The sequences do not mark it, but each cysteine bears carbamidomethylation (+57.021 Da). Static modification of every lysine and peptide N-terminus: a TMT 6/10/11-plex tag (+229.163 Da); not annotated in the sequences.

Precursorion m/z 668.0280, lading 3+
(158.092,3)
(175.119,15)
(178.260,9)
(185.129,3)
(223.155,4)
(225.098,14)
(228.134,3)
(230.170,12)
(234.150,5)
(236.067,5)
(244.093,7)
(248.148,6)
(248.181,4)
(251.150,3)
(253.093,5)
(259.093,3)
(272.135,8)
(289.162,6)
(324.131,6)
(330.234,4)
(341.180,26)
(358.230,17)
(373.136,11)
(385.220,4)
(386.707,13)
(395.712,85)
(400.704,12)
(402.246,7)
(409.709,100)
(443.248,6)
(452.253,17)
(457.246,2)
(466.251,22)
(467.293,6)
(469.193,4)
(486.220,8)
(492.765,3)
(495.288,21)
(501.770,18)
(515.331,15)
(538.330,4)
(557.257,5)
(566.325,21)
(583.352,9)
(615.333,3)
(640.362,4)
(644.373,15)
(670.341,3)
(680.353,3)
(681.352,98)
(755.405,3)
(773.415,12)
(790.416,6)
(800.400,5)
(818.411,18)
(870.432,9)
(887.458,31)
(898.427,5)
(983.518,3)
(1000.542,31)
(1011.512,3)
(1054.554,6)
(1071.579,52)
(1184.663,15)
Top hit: QHADHLALNEEIINR (secure)
Modified residues: only the fixed ones | Molecular formula: C83[13C]4H141N26[15N]O27 | Precursor error: +1.3 ppm | Matched intensity: 80% | Bonds covered: 14 of 14 | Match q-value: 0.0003 | Observed mass: 2001.062 Da | Residues the ladder does not order: none
Fragment ions:
y(1)-17 158.09
y(1) 175.12
internal LA 185.13
internal HL-28 223.16
internal DH-28 225.10
internal LN 228.13
cleaved tag 230.17
internal NE 244.09
b(2)(2+) 248.15
internal HL 251.15
internal DH 253.09
internal EE 259.09
y(2)-17 272.14
y(2) 289.16
internal HAD 324.13
a(1) 330.23
b(4)(2+) 341.18
b(1) 358.23
internal NEE 373.14
y(3)-17 385.22
b(5)-18(2+) 400.70
y(3) 402.25
b(5)(2+) 409.71
b(6)-18(2+) 457.25
b(6)(2+) 466.25
a(2) 467.29
internal LNEE 486.22
b(7)-18(2+) 492.77
b(2) 495.29
b(7)(2+) 501.77
y(4) 515.33
a(3) 538.33
b(3) 566.33
b(9)(2+) 615.33
y(5) 644.37
b(4) 681.35
y(6)-18 755.41
y(6) 773.42
a(5) 790.42
b(5)-18 800.40
b(5) 818.41
y(7)-17 870.43
y(7) 887.46
y(8)-17 983.52
y(8) 1000.54
y(9)-17 1054.55
y(9) 1071.58
y(10) 1184.66

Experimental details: The sample analysed here came from Cricetulus griseus. Conditions of this sample: tmt channels: CHO-K1-IgG cells, CHL-YN-IgG cells, lung tissue (triplicates); fraction: 23. Digestion enzyme: trypsin. MS/MS on Orbitrap Fusion Lumos, fragmentation by HCD.